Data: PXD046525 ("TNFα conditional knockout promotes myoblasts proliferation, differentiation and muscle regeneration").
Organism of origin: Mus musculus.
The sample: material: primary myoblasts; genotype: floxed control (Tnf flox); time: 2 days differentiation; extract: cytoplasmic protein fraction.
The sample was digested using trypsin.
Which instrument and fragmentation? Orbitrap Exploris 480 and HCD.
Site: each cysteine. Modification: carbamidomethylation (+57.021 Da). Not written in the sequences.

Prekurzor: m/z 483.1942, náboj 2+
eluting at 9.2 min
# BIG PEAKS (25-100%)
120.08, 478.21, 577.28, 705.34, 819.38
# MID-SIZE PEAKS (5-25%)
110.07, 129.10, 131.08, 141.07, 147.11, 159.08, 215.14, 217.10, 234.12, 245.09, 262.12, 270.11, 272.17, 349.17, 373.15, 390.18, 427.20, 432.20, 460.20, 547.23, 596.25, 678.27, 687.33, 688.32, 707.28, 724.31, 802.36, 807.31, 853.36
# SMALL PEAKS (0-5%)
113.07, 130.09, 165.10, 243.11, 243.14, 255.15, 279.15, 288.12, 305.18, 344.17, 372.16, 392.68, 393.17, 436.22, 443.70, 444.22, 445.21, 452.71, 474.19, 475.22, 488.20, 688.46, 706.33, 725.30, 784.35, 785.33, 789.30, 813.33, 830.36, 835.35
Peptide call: GTEMDCPR
Est. probability: 0.99
Alternative assignments: none
Elemental formula: C36H60N12O15S2
Precursor mass error: -0.4 ppm
Bond coverage: 5 of 7
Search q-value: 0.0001
Protein's organism: Mus musculus
Neutral mass: 964.374 Da
Order not shown by the fragments: G1-T2, P7-R8
Matched peaks: a2 at 131.08; b2-18 at 141.07; b2 at 159.08; y2-17 at 255.15; b3-18 at 270.11; y2 at 272.17; b3 at 288.12; y3 at 432.20; precursor-18(2+) at 474.19; y4 at 547.23; y5 at 678.27; y6-18 at 789.30; y6 at 807.31
Likely also present: FNQVESDK, charge 2, m/z 483.73; its peaks: y1 at 147.11; y3 at 349.17; b3 at 390.18; y4 at 478.21; y5 at 577.28; y6 at 705.34; y7 at 819.38